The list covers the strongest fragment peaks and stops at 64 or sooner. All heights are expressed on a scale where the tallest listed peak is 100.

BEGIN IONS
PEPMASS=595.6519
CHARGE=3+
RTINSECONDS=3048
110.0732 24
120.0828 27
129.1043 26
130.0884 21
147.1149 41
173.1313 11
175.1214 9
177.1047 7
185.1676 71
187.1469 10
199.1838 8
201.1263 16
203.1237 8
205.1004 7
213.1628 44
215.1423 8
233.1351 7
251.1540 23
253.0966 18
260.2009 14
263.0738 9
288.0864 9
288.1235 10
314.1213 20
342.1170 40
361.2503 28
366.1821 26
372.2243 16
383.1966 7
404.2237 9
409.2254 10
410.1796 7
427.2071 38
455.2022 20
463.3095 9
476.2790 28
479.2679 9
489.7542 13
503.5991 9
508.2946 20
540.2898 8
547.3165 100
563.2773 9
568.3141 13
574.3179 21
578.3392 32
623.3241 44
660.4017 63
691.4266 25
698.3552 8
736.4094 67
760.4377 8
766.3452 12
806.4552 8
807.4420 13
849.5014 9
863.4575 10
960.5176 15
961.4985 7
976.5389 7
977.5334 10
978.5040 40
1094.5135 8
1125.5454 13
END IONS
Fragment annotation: 110.07 imm. H; 129.10 y1-H2O; 130.09 y1-NH3; 147.11 y1; 185.17 a2; 187.15 int TL-CO; 213.16 b2; 215.14 int TL; 251.15 int LH; 253.10 int HD; 260.20 y2; 263.07 int DM[+15.9949]; 288.09 int N[+0.9840]GD; 288.12 int ADT; 361.25 y3; 366.18 int LHD; 372.22 y7-CH4SO++; 404.22 y7++; 463.31 b4; 476.28 y4; 479.27 int LHDI; 489.75 b9++; 547.32 y5; 563.28 b10++; 574.32 prec-CH4SO+++; 578.34 b5; 660.40 y6; 691.43 b6; 806.46 b7; 807.44 y7; 978.50 b9; 1094.51 y10; 1125.55 b10
Peptide: LVLHDIN[+0.9840]GDM[+15.9949]LADTLK (confidence 99%)
Mods: deamidation on N7 and oxidation on M10
Calculated monoisotopic mass: 1783.9026 Da
Bond coverage: 12 of 15
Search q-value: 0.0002
Measured neutral mass: 1783.934 Da
Order taken from the database: L1-V2, L3-H4, G8-D9

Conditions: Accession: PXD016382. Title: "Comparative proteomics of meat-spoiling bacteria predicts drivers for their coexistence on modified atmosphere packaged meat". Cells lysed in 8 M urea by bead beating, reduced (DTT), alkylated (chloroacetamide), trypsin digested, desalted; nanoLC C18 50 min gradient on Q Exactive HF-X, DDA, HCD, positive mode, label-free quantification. Experimental condition: material: bacterial cells; medium: meat simulation medium; time: exponential growth phase. Enzymatic digestion was performed using trypsin. The peptide ions were fragmented by HCD; the mass spectrometer was Q Exactive HF-X.